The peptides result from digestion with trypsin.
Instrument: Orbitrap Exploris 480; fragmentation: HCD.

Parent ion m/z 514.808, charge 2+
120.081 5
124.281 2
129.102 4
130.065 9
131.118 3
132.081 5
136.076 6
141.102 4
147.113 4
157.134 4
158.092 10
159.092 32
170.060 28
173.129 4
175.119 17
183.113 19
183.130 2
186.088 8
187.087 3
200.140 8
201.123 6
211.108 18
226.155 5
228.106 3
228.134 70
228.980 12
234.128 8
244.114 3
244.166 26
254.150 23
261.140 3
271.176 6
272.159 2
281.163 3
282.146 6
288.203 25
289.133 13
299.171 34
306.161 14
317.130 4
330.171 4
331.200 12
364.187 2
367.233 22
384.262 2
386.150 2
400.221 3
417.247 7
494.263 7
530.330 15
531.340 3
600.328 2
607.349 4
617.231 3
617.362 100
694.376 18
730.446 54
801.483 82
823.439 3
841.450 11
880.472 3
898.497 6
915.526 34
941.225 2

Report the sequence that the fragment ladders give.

The precursor has m/z 514.808 and charge 2+, which gives a neutral mass of 1027.601 Da.

From a start of water plus a proton (19.018), the y ions read from the C-terminal end:
y1 175.119: +156.101 = R
y2 288.203: +113.084 = L/I
y3 417.247: +129.044 = E
y4 530.330: +113.083 = L/I
y5 617.362: +87.032 = S
y6 730.446: +113.084 = L/I
y7 801.483: +71.037 = A
y8 915.526: +114.043 = N
From the end of the y ladder to the whole peptide (MH+): 113.08 = L/I

Starting from a proton (1.007), the b series reads from the N-terminus:
b2 228.134: +227.127 = a gap (could be A + R, or L/I + N, or Q + V, in either order)
b3 299.171: +71.037 = A

LNALSLELR, calculated mass 1027.603 Da, is the peptide that was matched. Telling L from I takes more than these masses.

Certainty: high, 99%
Labelled peaks:
158.092,y1-NH3
173.129,int(LS-CO)
175.119,y1
183.113,int(LS-H2O)
186.088,int(NA)
200.140,a2
201.123,int(LS)
211.108,b2-NH3
228.134,b2
254.150,int(ALS-H2O)
271.176,a3
272.159,int(ALS)
281.163,b3-H2O
282.146,b3-NH3
288.203,y2
299.171,b3
400.221,y3-NH3
417.247,y3
530.330,y4
617.362,y5
730.446,y6
801.483,y7
898.497,y8-NH3
915.526,y8
Another precursor seems to contribute: WFSIYSPK (2+), giving y1 147.113, y2 244.166, y3 331.200, y4 494.263, y5 607.349, y6 694.376, y7 841.450